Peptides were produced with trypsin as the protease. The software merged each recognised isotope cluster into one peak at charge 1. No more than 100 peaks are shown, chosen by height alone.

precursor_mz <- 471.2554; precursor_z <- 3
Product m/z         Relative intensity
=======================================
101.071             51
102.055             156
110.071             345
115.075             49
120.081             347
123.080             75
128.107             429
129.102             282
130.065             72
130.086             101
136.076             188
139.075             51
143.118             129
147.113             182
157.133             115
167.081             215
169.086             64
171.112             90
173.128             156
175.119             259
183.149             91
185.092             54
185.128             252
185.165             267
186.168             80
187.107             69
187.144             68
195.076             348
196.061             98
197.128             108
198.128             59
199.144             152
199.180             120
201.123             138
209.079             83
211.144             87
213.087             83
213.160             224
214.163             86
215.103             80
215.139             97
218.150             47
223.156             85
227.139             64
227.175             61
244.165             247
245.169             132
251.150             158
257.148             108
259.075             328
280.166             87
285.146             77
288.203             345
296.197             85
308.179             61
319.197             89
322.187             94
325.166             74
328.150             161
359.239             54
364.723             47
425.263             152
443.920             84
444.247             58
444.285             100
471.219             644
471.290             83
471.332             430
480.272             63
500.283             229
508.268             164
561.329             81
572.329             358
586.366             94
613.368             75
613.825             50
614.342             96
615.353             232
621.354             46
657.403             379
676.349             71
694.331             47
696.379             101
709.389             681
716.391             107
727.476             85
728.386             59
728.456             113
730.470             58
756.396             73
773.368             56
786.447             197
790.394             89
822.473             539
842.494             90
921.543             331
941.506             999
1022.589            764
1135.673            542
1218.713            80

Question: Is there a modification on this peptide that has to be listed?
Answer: The answer is yes: oxidation on M2.

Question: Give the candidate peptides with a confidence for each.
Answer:
1. EM[Oxidation]ITVLHFHLR (confidence 0.99)

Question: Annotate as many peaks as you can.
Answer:
102.055 → a1
110.071 → imm. H
120.081 → imm. F
175.119 → y1
213.087 → b2-CH4SO
259.075 → b2-H2O
288.203 → y2
425.263 → y3
572.329 → y4
709.389 → y5
822.473 → y6
921.543 → y7
1022.589 → y8
1135.673 → y9
1218.713 → y10-CH4SO

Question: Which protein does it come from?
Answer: FACT complex subunit (LOC104221634, A0A1U7VSZ8, Nicotiana sylvestris), residues 738 to 748 (not unique: other genes encoding it, 4).

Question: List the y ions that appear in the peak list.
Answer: y1, y2, y3, y4, y5, y6, y7, y8 and y9.